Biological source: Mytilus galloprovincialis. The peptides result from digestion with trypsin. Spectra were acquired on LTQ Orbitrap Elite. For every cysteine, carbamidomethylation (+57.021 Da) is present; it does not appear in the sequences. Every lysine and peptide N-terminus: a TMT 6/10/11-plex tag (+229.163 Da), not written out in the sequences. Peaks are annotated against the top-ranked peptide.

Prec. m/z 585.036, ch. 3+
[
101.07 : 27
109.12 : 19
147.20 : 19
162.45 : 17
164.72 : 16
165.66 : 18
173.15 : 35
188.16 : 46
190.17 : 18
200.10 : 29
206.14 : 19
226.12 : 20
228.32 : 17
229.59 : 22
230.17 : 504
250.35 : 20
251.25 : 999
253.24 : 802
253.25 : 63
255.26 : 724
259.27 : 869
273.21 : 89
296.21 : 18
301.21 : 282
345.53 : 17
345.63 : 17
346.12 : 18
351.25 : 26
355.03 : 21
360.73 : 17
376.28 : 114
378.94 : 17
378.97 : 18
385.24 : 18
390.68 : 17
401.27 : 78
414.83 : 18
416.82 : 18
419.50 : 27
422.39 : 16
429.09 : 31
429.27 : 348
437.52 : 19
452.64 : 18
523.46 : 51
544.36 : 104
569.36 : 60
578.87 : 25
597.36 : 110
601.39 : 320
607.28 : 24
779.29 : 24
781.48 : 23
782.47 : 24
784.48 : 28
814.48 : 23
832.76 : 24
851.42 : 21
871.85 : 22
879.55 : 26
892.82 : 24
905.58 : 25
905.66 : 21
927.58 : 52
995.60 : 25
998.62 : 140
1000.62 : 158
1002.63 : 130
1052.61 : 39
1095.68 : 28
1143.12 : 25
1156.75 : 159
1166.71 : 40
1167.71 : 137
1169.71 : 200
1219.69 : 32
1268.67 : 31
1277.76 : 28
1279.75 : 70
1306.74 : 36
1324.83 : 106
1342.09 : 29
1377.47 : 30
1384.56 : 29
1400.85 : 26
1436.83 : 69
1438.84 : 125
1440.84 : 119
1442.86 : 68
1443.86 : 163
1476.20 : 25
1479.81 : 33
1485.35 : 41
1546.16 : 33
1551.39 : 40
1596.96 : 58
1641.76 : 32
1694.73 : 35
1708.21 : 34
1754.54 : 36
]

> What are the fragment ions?
tag ion at 230.17; b2 at 429.27; y4 at 601.39; b1 at 301.21; y7 at 1156.75; y1 at 376.28; b4 at 597.36; y9 at 1324.83; y3 at 544.36; a1 at 273.21; a2 at 401.27; a4 at 569.36; Imm-Q at 101.07; y7++ at 578.87

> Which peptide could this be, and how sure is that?
AQPAPTKGPAK, probability 99%

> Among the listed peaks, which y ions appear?
y1, y3, y4, y7 and y9.

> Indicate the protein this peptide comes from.
Dynein heavy chain, axonemal (MGAL_10B085544, A0A8B6FT09), residues 60 to 70.

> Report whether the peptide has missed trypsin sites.
Count: 1. Location: after K7.